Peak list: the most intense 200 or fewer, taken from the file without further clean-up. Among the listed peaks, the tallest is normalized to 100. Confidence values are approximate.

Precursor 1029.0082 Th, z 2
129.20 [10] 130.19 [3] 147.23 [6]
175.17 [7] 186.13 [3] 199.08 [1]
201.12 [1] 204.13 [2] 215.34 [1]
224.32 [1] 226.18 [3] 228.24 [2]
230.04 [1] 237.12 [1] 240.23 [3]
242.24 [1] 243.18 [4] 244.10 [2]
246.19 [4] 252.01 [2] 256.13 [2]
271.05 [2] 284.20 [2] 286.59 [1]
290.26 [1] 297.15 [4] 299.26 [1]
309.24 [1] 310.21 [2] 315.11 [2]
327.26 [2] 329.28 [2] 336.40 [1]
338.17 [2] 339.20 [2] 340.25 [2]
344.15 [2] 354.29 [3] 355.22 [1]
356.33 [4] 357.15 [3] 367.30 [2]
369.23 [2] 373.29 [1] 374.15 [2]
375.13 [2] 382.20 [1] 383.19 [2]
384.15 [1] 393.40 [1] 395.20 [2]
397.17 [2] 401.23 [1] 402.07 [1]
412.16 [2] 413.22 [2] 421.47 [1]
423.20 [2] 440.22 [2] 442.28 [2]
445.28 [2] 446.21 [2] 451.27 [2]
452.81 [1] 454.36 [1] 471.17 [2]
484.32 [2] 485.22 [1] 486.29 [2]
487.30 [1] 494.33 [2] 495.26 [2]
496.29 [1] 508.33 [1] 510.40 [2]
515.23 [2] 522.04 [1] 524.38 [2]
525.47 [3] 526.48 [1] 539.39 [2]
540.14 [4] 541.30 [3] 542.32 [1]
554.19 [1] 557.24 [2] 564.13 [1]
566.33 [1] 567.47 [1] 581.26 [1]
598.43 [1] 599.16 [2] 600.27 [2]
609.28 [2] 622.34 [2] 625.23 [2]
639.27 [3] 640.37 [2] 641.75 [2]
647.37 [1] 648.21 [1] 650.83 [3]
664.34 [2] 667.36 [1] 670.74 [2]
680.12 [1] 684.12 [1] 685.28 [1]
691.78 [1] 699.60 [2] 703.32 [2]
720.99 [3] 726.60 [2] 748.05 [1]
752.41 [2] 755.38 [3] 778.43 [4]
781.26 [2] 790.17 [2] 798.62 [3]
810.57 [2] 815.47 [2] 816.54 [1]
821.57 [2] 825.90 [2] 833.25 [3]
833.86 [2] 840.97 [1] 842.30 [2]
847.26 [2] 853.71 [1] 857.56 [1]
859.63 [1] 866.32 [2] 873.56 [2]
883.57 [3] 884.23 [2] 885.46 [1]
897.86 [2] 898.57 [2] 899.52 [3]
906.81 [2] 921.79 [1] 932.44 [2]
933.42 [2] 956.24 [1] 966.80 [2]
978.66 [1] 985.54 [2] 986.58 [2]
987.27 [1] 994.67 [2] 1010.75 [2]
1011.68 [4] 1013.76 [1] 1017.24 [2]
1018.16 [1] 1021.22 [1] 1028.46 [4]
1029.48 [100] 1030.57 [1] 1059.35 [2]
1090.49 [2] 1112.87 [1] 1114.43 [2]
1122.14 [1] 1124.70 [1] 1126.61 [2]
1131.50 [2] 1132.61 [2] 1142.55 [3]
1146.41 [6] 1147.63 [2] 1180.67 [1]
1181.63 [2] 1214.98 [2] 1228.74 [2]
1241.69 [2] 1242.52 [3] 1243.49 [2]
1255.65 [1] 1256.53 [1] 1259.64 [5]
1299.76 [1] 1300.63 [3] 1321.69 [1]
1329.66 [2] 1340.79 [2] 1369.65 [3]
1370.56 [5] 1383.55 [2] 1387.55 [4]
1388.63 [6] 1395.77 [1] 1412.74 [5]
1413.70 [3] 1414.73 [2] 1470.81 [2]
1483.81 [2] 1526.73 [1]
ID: GKENQLQLSC(cam)FINQEVK, carrying a sodium ion in place of a proton (+21.982 Da) at an undetermined site (0.90)
From protein: Ubiquitin carboxyl-terminal hydrolase 14 (USP14, P54578); Position in protein: 268-284; Measured neutral mass: 2056.002 Da
Peak identities: 147.23 (y1), 246.19 (y2), 397.17 (y3), 525.47 (y4), 639.27 (y5), 752.41 (y6), 899.52 (y7), 1146.41 (y9), 1259.64 (y10), 1387.55 (y11), 186.13 (b2), 315.11 (b3), 557.24 (b5), 798.62 (b7), 129.20 (y1-H2O), 297.15 (b3-H2O), 412.16 (b4-NH3), 540.14 (b5-NH3), 401.23 (a4)

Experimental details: Species: Homo sapiens. Experimental condition: run type: fraction series; strain: HCCLM3; material: cultured cells; health: hepatocellular carcinoma; medium: DMEM with 10% fetal bovine serum; extract: whole-cell lysate tryptic peptides, high-pH reversed-phase fractionated; fraction: 5. Proteolysis was carried out with trypsin. How were the spectra acquired? On Q Exactive HF, using HCD. Fragment m/z values are accurate only to about 0.5.